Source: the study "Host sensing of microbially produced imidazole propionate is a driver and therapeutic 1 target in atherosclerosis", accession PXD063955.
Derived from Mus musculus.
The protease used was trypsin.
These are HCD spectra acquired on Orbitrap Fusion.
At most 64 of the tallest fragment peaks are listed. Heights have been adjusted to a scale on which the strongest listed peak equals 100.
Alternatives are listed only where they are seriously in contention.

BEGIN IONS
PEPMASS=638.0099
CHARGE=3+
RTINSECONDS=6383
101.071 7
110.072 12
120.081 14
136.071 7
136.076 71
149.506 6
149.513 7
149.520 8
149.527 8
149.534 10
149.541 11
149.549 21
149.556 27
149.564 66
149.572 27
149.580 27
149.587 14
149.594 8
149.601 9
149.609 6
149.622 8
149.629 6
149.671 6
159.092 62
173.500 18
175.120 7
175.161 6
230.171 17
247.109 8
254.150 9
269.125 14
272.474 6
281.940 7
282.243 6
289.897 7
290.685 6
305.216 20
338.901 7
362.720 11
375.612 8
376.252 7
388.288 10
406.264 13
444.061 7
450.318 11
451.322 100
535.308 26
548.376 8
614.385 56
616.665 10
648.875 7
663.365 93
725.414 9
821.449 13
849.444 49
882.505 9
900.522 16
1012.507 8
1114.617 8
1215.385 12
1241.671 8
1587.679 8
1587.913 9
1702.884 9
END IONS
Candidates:
1. [TMTpro]-TEQWYGTQYK[TMTpro] (high)
PTMs: a TMTpro tag on the N-terminus and a TMTpro tag on K10
Bond coverage: 7 of 9
Protein's organism: Mus musculus
Order not fixed by the main ion series: G6-Q8
Assignments:
* 101.07 = immonium Q
* 136.08 = immonium Y
* 159.09 = immonium W
* 305.22 = intact tag
* 406.26 = b(1)
* 451.32 = y(1)
* 535.31 = b(2)
* 614.39 = y(2)
* 663.37 = b(3)
* 725.41 = y(3)-NH3
* 821.45 = a(4)
* 849.44 = b(4)
* 882.51 = y(5)-H2O
* 900.52 = y(5)
* 1012.51 = b(5)